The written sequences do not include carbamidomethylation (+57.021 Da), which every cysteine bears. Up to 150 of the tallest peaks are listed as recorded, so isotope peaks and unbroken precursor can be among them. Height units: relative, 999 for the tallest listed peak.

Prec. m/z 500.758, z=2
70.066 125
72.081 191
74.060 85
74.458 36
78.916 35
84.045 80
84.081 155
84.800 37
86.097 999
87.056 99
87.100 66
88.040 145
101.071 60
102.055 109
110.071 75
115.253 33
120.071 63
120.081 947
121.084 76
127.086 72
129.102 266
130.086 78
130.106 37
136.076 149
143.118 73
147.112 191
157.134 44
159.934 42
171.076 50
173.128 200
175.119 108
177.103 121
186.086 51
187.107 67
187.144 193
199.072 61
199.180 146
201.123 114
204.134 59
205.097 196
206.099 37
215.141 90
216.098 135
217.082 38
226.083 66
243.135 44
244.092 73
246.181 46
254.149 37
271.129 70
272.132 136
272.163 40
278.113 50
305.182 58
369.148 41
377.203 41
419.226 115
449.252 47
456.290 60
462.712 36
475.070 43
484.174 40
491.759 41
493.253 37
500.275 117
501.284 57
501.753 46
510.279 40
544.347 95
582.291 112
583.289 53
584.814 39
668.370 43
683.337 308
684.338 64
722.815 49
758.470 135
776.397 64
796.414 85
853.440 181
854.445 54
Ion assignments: 74.060 -> imm. T | 84.081 -> imm. K-NH3 | 86.097 -> imm. L/I | 87.056 -> imm. N | 87.100 -> imm. L/I iso1 | 120.081 -> imm. F | 121.084 -> imm. F iso1 | 129.102 -> y1-H2O | 130.086 -> y1-NH3 | 130.106 -> y1-H2O iso1 | 136.076 -> imm. Y | 147.112 -> y1 | 177.103 -> a2 | 187.107 -> y2-NH3 | 187.144 -> LT-CO internal | 204.134 -> y2 | 205.097 -> b2 | 206.099 -> b2 iso1 | 215.141 -> LT internal | 216.098 -> NT internal | 278.113 -> YN internal | 305.182 -> y3 | 419.226 -> b4 | 582.291 -> b5 | 583.289 -> b5 iso1 | 683.337 -> y6 | 684.338 -> y6 iso1 | 796.414 -> y7 | 853.440 -> y8 | 854.445 -> y8 iso1
First choice: FGLTYNTGK 99%
Explained intensity: 59%
Backbone bonds with an ion: 8 of 8
Source protein: threonine--tRNA ligase (CAUS1442_LOCUS12393, A0A7R9X172)
Neutral mass: 999.501 Da

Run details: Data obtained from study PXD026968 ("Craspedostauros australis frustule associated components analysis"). Sample organism: Craspedostauros australis. Sample details: material: frustule (cell wall) extract. Proteolysis: trypsin. The mass spectrometer was Q Exactive HF.